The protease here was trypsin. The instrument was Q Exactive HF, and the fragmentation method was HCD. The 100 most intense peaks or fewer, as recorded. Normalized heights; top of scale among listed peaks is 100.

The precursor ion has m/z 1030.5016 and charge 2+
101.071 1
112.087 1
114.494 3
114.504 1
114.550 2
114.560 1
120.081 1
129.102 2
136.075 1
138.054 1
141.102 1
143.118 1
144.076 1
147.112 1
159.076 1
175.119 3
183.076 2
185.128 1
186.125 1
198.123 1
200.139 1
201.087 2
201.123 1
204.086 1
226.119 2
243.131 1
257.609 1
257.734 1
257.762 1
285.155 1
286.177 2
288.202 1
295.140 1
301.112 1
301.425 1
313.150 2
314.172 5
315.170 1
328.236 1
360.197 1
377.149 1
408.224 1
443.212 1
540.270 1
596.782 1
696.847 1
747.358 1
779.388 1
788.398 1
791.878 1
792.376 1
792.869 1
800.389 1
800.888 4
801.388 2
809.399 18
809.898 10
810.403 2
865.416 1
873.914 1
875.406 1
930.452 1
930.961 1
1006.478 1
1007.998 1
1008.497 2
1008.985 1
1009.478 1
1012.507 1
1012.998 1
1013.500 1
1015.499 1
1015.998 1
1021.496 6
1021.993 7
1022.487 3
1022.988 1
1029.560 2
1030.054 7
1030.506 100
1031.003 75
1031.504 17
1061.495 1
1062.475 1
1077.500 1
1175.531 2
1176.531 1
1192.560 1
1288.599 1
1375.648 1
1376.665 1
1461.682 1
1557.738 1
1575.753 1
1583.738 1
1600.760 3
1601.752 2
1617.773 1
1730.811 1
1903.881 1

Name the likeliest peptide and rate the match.
(ac)-SALEPQSINWQMTSNRR [0.99]

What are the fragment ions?
101.071 (immonium Q) | 112.087 (immonium R-NH3) | 175.119 (y1) | 183.076 (b2-H2O) | 185.128 (int(AL)) | 198.123 (int(PQ-CO)) | 201.087 (b2) | 201.123 (int(SI)) | 226.119 (int(PQ)) | 243.131 (int(LE)) | 286.177 (a3) | 295.140 (int(PQS-H2O)) | 313.150 (int(PQS)) | 314.172 (b3) | 443.212 (b4) | 540.270 (b5) | 596.782 (y9 2+) | 696.847 (y11 2+) | 747.358 (y6-NH3) | 800.389 (y13-H2O 2+) | 800.888 (y13-NH3 2+) | 801.388 (y13-NH3 2+ 13C) | 809.399 (y13 2+) | 809.898 (y13 2+ 13C) | 810.403 (y13 2+ 13C2) | 865.416 (y14-NH3 2+) | 873.914 (y14 2+) | 875.406 (y7-NH3) | 930.452 (y15 2+) | 930.961 (y15 2+ 13C) | 1021.496 (p-H2O 2+) | 1021.993 (p-H2O 2+ 13C) | 1022.487 (p-H2O 2+ 13C2) | 1022.988 (p-H2O 2+ 13C3) | 1030.506 (p 2+) | 1031.003 (p 2+ 13C) | 1031.504 (p 2+ 13C2) | 1061.495 (y8-NH3) | 1175.531 (y9-NH3) | 1176.531 (y9-NH3 13C) | 1192.560 (y9) | 1288.599 (y10-NH3) | 1375.648 (y11-NH3) | 1600.760 (y13-NH3) | 1601.752 (y13-NH3 13C) | 1617.773 (y13)

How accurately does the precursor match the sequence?
The deviation from the calculated m/z of 1030.5025 is -0.9 ppm.